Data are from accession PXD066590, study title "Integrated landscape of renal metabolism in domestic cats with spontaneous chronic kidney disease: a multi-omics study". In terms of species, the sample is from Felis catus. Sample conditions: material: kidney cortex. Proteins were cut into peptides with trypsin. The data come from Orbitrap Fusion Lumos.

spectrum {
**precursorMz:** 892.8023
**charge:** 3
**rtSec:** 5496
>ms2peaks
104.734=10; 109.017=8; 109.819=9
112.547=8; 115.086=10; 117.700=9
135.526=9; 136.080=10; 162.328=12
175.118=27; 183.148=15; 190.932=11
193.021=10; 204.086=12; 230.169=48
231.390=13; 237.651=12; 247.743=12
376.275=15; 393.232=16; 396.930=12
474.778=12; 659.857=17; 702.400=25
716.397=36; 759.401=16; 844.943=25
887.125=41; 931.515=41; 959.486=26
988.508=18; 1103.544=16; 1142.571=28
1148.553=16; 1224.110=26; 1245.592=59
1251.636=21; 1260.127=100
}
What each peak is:
m/z 175.118: y1
m/z 702.400: y6
m/z 759.401: y7
m/z 988.508: y9
m/z 1148.553: y10
m/z 1245.592: y11
m/z 1142.571: y20^2
m/z 393.232: b1
m/z 474.778: b6^2
m/z 659.857: b9^2
m/z 716.397: b10^2
m/z 844.943: b12^2
m/z 959.486: b14^2
m/z 1251.636: b20^2
m/z 931.515: b6-NH3
m/z 887.125: precursor-NH3^3
m/z 230.169: cleaved tag
ID: (tmt)-YGQTLRPIC(cam)LPC(cam)TQGTNQALR 90%
Mass error: +0.5 ppm
Bonds covered: 9 of 20